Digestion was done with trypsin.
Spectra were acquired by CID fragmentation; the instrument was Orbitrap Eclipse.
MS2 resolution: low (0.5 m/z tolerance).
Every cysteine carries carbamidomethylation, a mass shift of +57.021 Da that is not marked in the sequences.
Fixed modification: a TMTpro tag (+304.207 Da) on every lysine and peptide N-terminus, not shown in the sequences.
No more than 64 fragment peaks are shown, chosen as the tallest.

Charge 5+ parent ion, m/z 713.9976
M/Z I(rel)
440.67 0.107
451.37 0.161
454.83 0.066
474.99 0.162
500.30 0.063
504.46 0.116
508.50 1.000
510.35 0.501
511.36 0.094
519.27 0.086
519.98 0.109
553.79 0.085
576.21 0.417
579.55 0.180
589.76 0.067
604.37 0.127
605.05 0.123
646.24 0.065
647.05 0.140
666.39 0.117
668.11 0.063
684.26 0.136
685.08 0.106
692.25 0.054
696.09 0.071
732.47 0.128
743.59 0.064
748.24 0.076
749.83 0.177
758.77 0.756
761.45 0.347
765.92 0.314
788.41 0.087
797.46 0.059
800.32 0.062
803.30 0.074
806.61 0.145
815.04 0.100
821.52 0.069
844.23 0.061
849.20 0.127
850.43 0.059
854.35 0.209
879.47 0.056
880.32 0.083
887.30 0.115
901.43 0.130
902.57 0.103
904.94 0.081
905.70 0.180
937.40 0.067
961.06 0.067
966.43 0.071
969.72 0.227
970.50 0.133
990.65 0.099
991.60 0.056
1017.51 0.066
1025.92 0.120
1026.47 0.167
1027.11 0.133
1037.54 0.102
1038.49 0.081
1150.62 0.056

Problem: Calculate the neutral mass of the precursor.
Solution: First m/z − 1.00728, then × 5: 3564.952 Da.

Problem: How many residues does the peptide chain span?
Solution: Residues: 29.

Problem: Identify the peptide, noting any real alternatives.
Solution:
1) LQDAFSALGQSCLLELPQIAVVGGQSAGK 99%

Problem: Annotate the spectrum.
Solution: y2 = 508.50 | y13(2+) = 758.77 | b8(2+) = 576.21 | b15(2+) = 969.72 | y3 = 579.55 | b16(2+) = 1026.47 | y1 = 451.37 | b4 = 732.47 | y4 = 666.39 | y8(2+) = 504.46 | b7 = 1037.54 | y14(2+) = 815.04 | y8-NH3 = 990.65 | b7 M+1 = 1038.49 | b14(2+) = 904.94 | b6 = 966.43 | y7(2+) = 454.83 | y8-NH3 M+1 = 991.60 | b8 = 1150.62

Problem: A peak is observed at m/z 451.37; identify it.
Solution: m/z 451.37 is assigned as y1, that is, the last residue (K), charge 1+.

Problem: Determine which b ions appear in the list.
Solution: b4, b6, b7, b8, b14, b15 and b16.

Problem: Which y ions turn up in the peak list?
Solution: y1, y2, y3, y4, y7, y8, y13 and y14.

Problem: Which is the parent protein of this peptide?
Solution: Dynamin-3 (Dnm3, Q8BZ98), residues 16 to 44.